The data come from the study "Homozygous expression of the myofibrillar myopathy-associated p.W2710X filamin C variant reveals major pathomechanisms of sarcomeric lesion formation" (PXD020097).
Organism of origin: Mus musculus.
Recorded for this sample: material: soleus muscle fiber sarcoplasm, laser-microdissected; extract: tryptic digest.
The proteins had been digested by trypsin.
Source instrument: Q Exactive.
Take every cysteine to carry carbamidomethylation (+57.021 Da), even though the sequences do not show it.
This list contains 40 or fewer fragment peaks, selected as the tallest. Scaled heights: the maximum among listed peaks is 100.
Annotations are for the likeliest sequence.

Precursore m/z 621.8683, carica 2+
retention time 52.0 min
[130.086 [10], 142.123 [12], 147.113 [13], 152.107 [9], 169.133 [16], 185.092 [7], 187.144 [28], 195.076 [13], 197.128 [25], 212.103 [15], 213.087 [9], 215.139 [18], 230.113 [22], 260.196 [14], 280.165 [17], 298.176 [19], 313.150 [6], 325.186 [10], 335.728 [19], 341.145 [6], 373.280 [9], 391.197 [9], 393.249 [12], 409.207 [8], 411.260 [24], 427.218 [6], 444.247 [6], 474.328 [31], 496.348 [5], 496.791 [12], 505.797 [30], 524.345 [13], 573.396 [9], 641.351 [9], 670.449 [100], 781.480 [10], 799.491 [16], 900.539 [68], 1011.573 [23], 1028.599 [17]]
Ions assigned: 147.113 = y1; 260.196 = y2; 373.280 = y3; 474.328 = y4; 573.396 = y5; 670.449 = y6; 335.728 = y6++; 799.491 = y7; 900.539 = y8; 1028.599 = y9; 215.139 = b2; 444.247 = b4; 130.086 = y1-NH3; 781.480 = y7-H2O; 1011.573 = y9-NH3; 505.797 = y9-H2O++; 197.128 = b2-H2O; 325.186 = b3-H2O; 427.218 = b4-NH3; 187.144 = a2; 212.103 = internal-TQ-H2O; 230.113 = internal-TQ; 280.165 = internal-PVT-H2O; 298.176 = internal-PVT; 411.260 = internal-PVTL; 524.345 = internal-PVTLI
Suggested sequence: LTQTEPVTLIK
Assignment confidence: very high
Alternatives: none
Modifications: none
Formula: C56H99N13O18
Intensity explained: 81%
Source protein: Titin (Ttn, A2ASS6)
Residues: 9538-9548
Protein's organism: Mus musculus
Precursor neutral mass: 1241.722 Da
Stretches of unproven order: L1-T2